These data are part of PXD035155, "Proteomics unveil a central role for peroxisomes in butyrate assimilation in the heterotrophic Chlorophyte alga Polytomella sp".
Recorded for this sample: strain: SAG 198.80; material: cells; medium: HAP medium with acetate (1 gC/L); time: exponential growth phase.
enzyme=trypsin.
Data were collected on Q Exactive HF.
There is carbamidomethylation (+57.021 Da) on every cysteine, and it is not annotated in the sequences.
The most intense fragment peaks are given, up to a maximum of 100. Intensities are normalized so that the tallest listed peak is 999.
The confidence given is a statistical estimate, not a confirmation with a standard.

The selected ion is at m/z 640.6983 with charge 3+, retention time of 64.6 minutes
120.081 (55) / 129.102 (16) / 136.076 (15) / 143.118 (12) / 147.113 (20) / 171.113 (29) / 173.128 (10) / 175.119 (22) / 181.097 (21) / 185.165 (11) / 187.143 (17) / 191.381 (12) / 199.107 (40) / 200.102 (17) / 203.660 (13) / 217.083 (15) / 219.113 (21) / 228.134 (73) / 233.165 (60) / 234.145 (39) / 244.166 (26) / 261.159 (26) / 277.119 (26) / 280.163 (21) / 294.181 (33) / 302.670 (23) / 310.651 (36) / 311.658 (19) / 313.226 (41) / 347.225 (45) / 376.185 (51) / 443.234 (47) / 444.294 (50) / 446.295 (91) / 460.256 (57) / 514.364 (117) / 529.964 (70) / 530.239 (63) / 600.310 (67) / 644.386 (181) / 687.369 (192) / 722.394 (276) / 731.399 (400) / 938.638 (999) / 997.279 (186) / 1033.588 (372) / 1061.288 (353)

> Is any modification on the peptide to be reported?
Negative.

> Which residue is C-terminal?
Lysine, i.e. K.

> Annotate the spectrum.
120.081 [immonium F] | 129.102 [y1-H2O] | 147.113 [y1] | 233.165 [a2] | 234.145 [y2] | 261.159 [b2] | 347.225 [y3] | 376.185 [internal FEV] | 443.234 [b4-NH3] | 446.295 [y4] | 460.256 [b4] | 687.369 [b6] | 722.394 [y6] | 1033.588 [y9]

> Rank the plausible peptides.
LFAQINSLPTLFEVISK
Match probability: 99%
Close rivals: nothing close